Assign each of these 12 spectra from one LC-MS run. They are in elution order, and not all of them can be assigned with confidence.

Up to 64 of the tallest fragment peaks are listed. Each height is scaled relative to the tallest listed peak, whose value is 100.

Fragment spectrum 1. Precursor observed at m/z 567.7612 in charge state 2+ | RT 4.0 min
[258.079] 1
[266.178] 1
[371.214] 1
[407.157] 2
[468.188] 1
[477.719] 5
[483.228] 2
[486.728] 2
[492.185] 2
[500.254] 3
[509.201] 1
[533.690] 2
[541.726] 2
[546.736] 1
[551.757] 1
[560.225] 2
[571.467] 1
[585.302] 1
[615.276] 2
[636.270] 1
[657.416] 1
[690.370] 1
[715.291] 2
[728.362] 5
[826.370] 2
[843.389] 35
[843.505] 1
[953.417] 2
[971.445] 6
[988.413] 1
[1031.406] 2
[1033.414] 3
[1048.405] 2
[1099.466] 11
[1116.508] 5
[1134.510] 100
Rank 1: YQDLDESHK (98%)
Chemical formula: C48H71N13O19
Fragment ions: 500.254: y4, 615.276: y5, 728.362: y6, 843.389: y7, 971.445: y8, 407.157: b3, 988.413: b8, 483.228: y4-17, 826.370: y7-17, 953.417: y8-18, 477.719: y8-17^2, 1134.510: precursor

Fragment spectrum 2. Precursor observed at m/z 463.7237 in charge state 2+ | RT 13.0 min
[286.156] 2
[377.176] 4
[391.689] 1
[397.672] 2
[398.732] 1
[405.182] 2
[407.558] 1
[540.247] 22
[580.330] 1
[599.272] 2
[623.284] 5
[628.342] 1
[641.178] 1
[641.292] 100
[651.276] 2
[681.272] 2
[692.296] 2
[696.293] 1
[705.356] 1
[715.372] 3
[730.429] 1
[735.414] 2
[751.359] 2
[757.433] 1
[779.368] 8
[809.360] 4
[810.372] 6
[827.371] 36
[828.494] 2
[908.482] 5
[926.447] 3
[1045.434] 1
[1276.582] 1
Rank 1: VWTYSDR (90%)
Chemical formula: C42H59N11O13
Fragment ions: 377.176: y3, 540.247: y4, 641.292: y5, 827.371: y6, 286.156: b2, 623.284: y5-18, 809.360: y6-18, 405.182: y6-18^2

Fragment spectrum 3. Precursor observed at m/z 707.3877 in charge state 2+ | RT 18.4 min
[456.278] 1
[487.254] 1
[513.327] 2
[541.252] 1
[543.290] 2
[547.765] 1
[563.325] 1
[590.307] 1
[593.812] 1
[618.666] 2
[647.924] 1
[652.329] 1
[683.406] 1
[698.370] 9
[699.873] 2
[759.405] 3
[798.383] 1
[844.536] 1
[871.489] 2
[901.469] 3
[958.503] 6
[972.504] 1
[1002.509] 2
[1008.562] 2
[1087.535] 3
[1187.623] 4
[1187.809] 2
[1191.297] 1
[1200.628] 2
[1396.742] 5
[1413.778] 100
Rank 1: VKVEGAANDLLER (85%)
Chemical formula: C60H104N18O21
Fragment ions: 759.405: y6, 901.469: y8, 958.503: y9, 1087.535: y10, 593.812: y11^2, 456.278: b4, 698.370: precursor-18^2, 1413.778: precursor

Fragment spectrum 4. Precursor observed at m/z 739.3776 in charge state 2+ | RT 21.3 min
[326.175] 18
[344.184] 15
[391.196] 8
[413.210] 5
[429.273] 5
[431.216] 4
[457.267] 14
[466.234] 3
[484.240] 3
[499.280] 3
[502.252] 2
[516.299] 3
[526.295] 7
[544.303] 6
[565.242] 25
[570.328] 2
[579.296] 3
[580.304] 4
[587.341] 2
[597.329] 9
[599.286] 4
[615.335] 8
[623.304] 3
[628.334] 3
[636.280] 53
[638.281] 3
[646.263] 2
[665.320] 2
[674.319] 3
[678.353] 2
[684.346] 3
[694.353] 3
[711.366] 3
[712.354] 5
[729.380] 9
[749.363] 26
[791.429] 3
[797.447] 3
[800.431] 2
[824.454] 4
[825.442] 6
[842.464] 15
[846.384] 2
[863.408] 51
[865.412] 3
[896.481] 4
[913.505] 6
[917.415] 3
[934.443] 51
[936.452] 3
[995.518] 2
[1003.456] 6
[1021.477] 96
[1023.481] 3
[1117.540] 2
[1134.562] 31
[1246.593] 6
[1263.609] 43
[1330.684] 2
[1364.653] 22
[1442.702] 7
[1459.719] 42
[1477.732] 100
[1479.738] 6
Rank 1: no confident match

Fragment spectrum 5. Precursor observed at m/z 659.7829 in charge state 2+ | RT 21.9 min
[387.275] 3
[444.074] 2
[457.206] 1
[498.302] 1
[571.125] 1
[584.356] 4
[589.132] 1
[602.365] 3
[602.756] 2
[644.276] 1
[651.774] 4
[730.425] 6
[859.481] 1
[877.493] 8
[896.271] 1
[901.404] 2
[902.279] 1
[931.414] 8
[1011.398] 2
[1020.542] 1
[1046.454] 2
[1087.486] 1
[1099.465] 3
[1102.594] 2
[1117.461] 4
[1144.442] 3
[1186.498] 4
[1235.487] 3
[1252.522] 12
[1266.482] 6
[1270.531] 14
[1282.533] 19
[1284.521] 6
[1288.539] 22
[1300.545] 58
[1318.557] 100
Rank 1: unknown

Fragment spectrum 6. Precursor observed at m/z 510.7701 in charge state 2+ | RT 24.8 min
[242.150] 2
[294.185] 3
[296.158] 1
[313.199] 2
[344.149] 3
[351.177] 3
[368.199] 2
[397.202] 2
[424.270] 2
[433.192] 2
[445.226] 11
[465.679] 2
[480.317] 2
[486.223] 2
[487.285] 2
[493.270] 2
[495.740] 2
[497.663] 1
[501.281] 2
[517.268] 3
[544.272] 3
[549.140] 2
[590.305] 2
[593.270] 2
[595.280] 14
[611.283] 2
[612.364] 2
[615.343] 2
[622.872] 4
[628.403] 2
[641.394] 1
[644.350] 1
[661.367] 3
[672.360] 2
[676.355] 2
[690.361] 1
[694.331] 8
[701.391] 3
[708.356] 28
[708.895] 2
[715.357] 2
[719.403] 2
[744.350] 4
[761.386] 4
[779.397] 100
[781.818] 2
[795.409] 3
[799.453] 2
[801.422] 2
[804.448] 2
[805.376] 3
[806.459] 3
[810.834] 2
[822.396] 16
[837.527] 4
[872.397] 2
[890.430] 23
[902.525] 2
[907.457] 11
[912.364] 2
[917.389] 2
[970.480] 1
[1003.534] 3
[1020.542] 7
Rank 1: LQALDDAFK (80%)
Fragment ions: 294.185: y2, 595.280: y5, 708.356: y6, 779.397: y7, 907.457: y8, 242.150: b2, 690.361: y6-18, 761.386: y7-18, 890.430: y8-17, 445.226: y8-18^2, 296.158: b3-17, 1020.542: precursor, 344.149: internal LDD

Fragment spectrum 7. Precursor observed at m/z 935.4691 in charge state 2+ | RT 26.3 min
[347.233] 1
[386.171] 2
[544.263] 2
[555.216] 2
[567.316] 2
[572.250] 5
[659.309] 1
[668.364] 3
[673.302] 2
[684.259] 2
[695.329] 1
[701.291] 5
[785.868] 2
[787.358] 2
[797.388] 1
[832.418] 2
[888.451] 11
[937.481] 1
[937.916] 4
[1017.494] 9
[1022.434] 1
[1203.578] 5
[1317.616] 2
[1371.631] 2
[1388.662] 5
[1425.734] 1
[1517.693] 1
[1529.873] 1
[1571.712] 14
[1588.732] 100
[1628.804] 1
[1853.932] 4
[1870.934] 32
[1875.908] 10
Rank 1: unidentified

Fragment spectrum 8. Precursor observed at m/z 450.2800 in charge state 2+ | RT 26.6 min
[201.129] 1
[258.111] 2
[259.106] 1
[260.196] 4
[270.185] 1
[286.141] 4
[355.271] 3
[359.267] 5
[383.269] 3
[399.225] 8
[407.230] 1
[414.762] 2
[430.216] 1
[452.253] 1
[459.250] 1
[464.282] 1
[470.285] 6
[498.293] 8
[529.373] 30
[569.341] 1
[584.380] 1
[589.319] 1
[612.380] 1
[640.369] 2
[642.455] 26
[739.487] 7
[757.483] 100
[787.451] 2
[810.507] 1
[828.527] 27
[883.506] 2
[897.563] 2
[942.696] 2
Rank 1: AADLGLVIK (95%)
Chemical formula: C41H74N10O12
Fragment ions: 260.196: y2, 359.267: y3, 529.373: y5, 642.455: y6, 757.483: y7, 828.527: y8, 414.762: y8^2, 258.111: b3, 640.369: b7, 810.507: y8-18, 286.141: internal DLG, 383.269: internal LGLV, 399.225: internal DLGL

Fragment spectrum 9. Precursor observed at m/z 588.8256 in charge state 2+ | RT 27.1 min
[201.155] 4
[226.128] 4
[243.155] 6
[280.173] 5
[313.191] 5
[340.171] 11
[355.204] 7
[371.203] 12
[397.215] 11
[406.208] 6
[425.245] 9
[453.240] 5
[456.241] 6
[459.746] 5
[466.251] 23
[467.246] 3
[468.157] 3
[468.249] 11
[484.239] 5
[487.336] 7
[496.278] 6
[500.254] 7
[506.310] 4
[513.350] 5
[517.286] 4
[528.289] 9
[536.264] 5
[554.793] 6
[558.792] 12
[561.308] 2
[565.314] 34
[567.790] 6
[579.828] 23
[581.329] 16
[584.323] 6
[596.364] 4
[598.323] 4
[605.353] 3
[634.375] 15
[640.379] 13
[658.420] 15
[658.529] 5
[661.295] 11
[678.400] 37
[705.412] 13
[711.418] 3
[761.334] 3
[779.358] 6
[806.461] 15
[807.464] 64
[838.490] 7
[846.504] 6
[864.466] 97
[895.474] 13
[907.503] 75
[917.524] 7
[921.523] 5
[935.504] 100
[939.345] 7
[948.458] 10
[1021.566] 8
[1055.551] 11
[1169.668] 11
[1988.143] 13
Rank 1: no peptide assigned

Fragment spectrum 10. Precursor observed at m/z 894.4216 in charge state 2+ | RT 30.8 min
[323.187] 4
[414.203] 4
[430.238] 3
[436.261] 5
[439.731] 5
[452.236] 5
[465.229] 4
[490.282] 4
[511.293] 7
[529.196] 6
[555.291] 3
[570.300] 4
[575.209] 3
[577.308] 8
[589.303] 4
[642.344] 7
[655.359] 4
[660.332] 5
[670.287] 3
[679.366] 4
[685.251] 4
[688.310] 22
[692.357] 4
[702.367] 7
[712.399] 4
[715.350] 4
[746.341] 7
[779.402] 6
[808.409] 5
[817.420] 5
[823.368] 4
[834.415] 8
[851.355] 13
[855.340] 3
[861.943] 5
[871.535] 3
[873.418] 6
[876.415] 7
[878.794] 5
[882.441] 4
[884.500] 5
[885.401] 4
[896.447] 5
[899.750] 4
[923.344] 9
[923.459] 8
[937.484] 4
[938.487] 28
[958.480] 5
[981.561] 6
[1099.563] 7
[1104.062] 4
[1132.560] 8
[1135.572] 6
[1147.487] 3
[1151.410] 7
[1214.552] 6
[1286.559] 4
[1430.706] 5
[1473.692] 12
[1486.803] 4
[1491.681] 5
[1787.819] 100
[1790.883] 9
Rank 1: no reliable match

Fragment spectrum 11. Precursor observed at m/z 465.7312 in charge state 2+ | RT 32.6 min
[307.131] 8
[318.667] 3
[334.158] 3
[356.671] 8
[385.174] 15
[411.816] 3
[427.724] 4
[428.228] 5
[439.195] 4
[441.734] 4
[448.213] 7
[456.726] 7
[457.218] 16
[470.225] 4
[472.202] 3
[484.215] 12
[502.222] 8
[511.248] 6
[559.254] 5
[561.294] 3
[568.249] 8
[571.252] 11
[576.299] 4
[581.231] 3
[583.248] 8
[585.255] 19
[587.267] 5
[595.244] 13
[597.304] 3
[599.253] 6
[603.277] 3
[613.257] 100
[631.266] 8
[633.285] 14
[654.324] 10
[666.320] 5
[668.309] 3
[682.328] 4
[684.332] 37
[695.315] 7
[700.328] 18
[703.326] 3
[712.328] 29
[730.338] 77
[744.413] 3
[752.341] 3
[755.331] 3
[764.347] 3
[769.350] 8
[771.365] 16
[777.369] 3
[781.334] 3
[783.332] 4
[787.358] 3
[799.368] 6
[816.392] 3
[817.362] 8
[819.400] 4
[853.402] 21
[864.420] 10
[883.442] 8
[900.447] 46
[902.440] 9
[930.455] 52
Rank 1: unassigned

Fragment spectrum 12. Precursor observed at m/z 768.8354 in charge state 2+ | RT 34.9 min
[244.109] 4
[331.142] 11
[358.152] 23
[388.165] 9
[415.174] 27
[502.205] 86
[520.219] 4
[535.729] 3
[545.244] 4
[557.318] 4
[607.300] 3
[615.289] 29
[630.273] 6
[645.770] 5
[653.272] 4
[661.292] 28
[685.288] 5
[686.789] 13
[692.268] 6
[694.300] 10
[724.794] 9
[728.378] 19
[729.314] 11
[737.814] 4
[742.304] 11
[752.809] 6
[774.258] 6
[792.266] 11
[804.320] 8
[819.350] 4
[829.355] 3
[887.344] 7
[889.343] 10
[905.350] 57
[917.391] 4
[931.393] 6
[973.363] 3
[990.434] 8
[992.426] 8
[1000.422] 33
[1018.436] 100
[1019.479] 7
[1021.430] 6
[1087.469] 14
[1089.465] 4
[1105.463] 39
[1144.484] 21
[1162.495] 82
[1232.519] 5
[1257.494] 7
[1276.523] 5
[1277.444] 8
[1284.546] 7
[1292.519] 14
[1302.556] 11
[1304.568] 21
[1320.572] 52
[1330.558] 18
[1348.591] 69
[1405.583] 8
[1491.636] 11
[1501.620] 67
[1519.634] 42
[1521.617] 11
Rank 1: none found

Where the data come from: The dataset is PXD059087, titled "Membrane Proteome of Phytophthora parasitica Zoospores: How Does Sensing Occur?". Taxonomy: Phytophthora nicotianae. The sample: material: zoospore flagella membrane fraction; time: zoospore stage; medium: V8 liquid medium, then 2% water agar for 7 days, zoospores released in water; extract: membrane-enriched (Mem-PER), SDS-PAGE gel band in-gel tryptic digest. enzyme=trypsin. Spectra from timsTOF Pro.